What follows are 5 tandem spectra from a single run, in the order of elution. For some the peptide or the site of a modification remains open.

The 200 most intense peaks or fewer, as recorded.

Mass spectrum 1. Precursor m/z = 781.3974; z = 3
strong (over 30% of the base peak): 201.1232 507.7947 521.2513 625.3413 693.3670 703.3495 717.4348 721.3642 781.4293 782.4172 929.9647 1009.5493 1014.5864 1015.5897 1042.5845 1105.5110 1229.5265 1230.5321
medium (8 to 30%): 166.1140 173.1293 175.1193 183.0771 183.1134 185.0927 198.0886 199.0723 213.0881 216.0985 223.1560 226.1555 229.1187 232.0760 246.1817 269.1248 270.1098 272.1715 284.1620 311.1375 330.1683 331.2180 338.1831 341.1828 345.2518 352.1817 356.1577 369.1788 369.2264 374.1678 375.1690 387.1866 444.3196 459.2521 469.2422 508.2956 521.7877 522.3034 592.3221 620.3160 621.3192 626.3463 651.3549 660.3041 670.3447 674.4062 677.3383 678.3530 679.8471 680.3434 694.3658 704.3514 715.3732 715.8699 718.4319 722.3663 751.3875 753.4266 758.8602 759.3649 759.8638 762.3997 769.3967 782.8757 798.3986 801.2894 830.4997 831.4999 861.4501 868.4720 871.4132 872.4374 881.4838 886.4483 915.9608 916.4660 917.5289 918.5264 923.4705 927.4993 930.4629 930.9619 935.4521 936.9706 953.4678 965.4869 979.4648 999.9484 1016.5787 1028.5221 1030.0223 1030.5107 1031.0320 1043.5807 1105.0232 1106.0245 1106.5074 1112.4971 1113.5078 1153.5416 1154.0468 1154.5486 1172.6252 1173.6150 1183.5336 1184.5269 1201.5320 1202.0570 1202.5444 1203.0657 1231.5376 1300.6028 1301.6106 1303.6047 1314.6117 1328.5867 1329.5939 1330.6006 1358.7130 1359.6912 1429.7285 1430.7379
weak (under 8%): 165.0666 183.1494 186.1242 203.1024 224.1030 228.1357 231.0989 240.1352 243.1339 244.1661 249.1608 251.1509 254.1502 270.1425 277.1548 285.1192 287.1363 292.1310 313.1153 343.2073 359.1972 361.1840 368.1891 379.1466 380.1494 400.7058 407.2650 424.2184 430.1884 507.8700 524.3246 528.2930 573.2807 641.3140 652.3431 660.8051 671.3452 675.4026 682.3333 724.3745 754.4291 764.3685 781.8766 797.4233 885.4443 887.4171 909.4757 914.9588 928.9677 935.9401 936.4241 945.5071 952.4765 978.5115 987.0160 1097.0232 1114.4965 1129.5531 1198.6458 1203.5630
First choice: no peptide assigned
Measured neutral mass: 2341.170 Da

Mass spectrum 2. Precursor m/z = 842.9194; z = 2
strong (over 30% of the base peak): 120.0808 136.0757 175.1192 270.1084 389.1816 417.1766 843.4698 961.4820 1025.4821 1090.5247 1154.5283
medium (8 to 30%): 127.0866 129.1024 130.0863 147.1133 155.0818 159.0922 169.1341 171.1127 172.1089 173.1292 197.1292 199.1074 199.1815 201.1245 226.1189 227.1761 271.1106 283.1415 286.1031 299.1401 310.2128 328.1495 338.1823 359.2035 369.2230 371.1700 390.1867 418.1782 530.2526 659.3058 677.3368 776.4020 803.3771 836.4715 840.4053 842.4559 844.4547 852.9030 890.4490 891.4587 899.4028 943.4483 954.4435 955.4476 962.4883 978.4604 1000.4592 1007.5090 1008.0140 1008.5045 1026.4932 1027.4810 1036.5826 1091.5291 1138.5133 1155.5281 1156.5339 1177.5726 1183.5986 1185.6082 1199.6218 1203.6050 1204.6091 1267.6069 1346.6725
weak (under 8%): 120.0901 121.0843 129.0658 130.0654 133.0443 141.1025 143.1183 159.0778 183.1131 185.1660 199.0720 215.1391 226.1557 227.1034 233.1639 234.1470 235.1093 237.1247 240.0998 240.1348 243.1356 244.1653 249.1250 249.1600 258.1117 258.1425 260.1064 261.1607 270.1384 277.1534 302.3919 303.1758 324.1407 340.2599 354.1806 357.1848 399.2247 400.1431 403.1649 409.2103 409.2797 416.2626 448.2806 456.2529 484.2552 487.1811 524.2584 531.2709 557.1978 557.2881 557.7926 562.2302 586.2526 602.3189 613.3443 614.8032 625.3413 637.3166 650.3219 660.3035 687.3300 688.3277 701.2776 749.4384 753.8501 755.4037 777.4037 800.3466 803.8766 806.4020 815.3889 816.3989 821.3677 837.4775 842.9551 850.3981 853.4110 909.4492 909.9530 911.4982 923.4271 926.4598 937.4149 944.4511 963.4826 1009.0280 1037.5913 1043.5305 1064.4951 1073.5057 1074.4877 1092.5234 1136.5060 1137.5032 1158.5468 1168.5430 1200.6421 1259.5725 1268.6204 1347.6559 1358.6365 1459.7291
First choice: LSHLPSLYDYSAYR [30%] / RYDSRTTIFSPEGR [5%] / other [65%]
The evidence is split between these peptides.
Measured neutral mass: 1683.824 Da
Interpreted peaks under the best match:
* 175.12 = y1 +R
* 659.31 = y5
* 937.41 = y7 +YD
* 1137.50 = y9 +SL
* 201.12 = b2 +LS
* 338.18 = b3 +H
* 911.50 = b8
* 456.25 = b8++
* 1347.66 = b12
* 183.11 = b2-H2O
* 173.13 = a2
* 136.08 = imm(Y)
* 660.30 = y5 M+1
* 1138.51 = y9 M+1

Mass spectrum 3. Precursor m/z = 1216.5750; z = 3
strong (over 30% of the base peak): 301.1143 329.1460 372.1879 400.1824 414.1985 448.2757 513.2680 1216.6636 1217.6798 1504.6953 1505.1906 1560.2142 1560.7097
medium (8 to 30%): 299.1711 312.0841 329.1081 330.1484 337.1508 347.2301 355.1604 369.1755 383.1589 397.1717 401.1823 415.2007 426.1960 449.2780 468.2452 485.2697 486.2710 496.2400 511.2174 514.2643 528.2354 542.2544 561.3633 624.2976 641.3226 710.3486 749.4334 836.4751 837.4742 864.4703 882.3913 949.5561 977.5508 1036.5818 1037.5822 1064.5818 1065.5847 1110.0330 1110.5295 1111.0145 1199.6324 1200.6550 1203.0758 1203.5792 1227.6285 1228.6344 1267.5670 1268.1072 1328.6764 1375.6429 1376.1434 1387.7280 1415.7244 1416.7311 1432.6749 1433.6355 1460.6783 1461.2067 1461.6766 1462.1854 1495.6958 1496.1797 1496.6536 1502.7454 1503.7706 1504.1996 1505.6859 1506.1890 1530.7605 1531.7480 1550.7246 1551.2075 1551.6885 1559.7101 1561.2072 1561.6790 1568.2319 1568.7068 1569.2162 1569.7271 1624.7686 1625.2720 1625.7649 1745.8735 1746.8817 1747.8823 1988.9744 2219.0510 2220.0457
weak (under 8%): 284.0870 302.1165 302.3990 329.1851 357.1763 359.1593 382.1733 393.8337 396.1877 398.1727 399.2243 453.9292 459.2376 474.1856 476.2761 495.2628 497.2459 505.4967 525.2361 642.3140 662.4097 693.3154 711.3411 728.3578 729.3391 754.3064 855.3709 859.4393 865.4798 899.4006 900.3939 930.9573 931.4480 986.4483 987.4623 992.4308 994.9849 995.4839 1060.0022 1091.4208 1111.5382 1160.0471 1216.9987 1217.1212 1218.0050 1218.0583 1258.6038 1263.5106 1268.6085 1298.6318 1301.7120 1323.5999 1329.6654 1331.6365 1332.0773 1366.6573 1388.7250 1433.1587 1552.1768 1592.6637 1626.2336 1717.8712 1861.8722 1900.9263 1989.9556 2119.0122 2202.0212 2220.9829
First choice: VDNALQSGNSQESVTEQDSKDSTYS[Formyl]LSSTLTLSK [35%] / VDNALQSGNSQESVTEQDSKDSTYSLS[Formyl]STLTLSK [35%] / VDNALQSGNSQESVTEQDSKDST[Formyl]YSLSSTLTLSK [10%] / other [20%]
Too few site-determining ions to place the modification firmly.
Measured neutral mass: 3646.703 Da
Interpreted peaks under the best match:
* 347.23 = y3 +LSK
* 448.28 = y4 +T
* 561.36 = y5 +L
* 662.41 = y6 +T
* 749.43 = y7 +S
* 836.48 = y8 +S
* 949.56 = y9 +L
* 1064.58 = y10 +S[Formyl]
* 1227.63 = y11 +Y
* 1328.68 = y12 +T
* 1415.72 = y13 +S
* 1530.76 = y14 +D
* 1745.87 = y16 +SK
* 930.96 = y17++ +D
* 1988.97 = y18 +Q
* 994.98 = y18++
* 2219.05 = y20 +TE
* 1110.03 = y20++
* 1203.08 = y22++ +SV
* 1331.64 = y24++ +QE
* 1460.68 = y27++ +GNS
* 1504.20 = y28++ +S
* 1568.23 = y29++ +Q
* 1624.77 = y30++ +L
* 329.15 = b3 +VDN
* 400.18 = b4 +A
* 513.27 = b5 +L
* 641.32 = b6 +Q
* 728.36 = b7 +S
* 986.45 = b10 +GNS
* 2202.02 = y20-NH3
* 1258.60 = y23-H2O++
* 1495.70 = y28-NH3++
* 1559.71 = y29-NH3++
* 382.17 = b4-H2O
* 383.16 = b4-NH3
* 495.26 = b5-H2O
* 496.24 = b5-NH3
* 624.30 = b6-NH3
* 710.35 = b7-H2O
* 711.34 = b7-NH3
* 882.39 = b9-NH3
* 372.19 = a4
* 485.27 = a5
* 299.17 = internal-NAL
* 301.11 = internal-DNA
* 414.20 = internal-DNAL
* 474.19 = internal-TEQD
* 302.12 = internal-DNA M+1
* 330.15 = b3 M+1
* 401.18 = b4 M+1
* 415.20 = internal-DNAL M+1
* 449.28 = y4 M+1
* 486.27 = a5 M+1
* 497.25 = b5-NH3 M+1
* 837.47 = y8 M+1
* 995.48 = y18++ M+1
* 1065.58 = y10 M+1
* 1110.53 = y20++ M+1
* 1203.58 = y22++ M+1
* 1228.63 = y11 M+1
* 1416.73 = y13 M+1
* 1504.70 = y28++ M+1
* 1505.19 = y28++ M+2
* 1505.69 = y28++ M+3
* 1560.21 = y29-NH3++ M+1
* 1560.71 = y29-NH3++ M+2
* 1561.21 = y29-NH3++ M+3
* 1625.27 = y30++ M+1
* 1625.76 = y30++ M+2
* 1746.88 = y16 M+1
* 1747.88 = y16 M+2
* 2220.05 = y20 M+1

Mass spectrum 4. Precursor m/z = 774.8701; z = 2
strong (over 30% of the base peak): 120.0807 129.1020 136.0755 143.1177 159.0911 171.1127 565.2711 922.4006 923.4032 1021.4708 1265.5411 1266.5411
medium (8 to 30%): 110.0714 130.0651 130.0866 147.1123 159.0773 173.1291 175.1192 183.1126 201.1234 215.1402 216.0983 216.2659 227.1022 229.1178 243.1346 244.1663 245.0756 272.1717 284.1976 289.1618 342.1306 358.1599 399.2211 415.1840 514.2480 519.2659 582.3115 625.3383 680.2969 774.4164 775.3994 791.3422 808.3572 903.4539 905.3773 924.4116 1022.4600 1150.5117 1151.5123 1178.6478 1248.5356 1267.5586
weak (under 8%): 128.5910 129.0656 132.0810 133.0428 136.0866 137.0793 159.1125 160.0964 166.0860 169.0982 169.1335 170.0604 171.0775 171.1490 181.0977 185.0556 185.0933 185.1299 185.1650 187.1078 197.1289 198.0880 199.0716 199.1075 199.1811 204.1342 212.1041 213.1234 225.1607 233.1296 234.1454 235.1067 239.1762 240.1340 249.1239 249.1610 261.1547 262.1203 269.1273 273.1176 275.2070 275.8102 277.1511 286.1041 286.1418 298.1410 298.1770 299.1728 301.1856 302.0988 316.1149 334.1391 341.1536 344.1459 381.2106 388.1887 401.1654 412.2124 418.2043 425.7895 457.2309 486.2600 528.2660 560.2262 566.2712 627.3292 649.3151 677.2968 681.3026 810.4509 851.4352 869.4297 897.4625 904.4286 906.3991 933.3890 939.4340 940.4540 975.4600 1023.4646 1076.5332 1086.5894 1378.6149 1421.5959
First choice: GLIDEVNQDFT[Formyl]NR [90%]
Share of listed intensity explained: 46%
Protein's organism: Homo sapiens
Measured neutral mass: 1547.726 Da
Interpreted peaks:
* 175.12 = y1 +R
* 289.16 = y2 +N
* 418.20 = y3 +T[Formyl]
* 565.27 = y4 +F
* 680.30 = y5 +D
* 808.36 = y6 +Q
* 922.40 = y7 +N
* 1021.47 = y8 +V
* 1150.51 = y9 +E
* 1265.54 = y10 +D
* 1378.61 = y11 +I
* 171.11 = b2 +GL
* 284.20 = b3 +I
* 399.22 = b4 +D
* 528.27 = b5 +E
* 627.33 = b6 +V
* 869.43 = b8 +NQ
* 905.38 = y7-NH3
* 381.21 = b4-H2O
* 851.44 = b8-H2O
* 143.12 = a2
* 201.12 = internal-ID-CO
* 229.12 = internal-ID
* 245.08 = internal-DE
* 344.15 = internal-DEV
* 358.16 = internal-IDE
* 457.23 = internal-IDEV
* 120.08 = imm(F)
* 566.27 = y4 M+1
* 681.30 = y5 M+1
* 923.40 = y7 M+1
* 924.41 = y7 M+2
* 1151.51 = y9 M+1
* 1266.54 = y10 M+1

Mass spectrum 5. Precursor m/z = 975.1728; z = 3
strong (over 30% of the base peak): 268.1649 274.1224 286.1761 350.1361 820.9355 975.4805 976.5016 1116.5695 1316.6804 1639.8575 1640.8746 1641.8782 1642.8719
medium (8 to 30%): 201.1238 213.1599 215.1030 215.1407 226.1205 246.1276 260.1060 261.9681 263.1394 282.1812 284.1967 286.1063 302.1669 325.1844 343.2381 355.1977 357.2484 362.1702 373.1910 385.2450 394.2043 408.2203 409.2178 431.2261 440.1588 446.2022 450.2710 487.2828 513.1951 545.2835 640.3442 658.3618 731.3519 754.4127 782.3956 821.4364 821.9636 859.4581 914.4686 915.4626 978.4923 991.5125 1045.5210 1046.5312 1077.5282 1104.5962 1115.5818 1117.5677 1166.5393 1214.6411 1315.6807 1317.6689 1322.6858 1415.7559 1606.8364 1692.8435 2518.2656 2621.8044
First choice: ATLVC[Carbamidomethyl]LISDFYPGAVTVAWKADS[Formyl]SPVK [20%] / ATLVC[Carbamidomethyl]LISDFYPGAVTVAWKADSS[Formyl]PVK [20%] / other [60%]
Too few site-determining ions to place the modification firmly.
Measured neutral mass: 2922.497 Da
Interpreted peaks under the best match:
* 343.24 = y3 +PVK
* 731.35 = y7
* 859.46 = y8 +K
* 1045.52 = y9 +W
* 1116.57 = y10 +A
* 1316.68 = y12 +TV
* 1415.76 = y13 +V
* 1640.87 = y16 +PGA
* 820.94 = y16++
* 286.18 = b3 +ATL
* 385.25 = b4 +V
* 545.28 = b5 +C[Carbamidomethyl]
* 658.36 = b6 +L
* 268.16 = b3-H2O
* 640.34 = b6-H2O
* 357.25 = a4
* 226.12 = internal-PGA
* 325.18 = internal-PGAV
* 350.14 = internal-SDF
* 373.19 = internal-LVC[Carbamidomethyl]
* 513.20 = internal-SDFY
* 821.44 = y16++ M+1
* 1046.53 = y9 M+1
* 1117.57 = y10 M+1
* 1641.88 = y16 M+1
* 1642.87 = y16 M+2

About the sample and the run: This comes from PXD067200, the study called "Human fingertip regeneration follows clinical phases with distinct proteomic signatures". Organism of origin: Homo sapiens. Experimental condition: material: wound fluid; clinical group: fingertip amputation wound; treatment: silicone finger cap. Digest: trypsin. Acquisition was done on Q Exactive HF.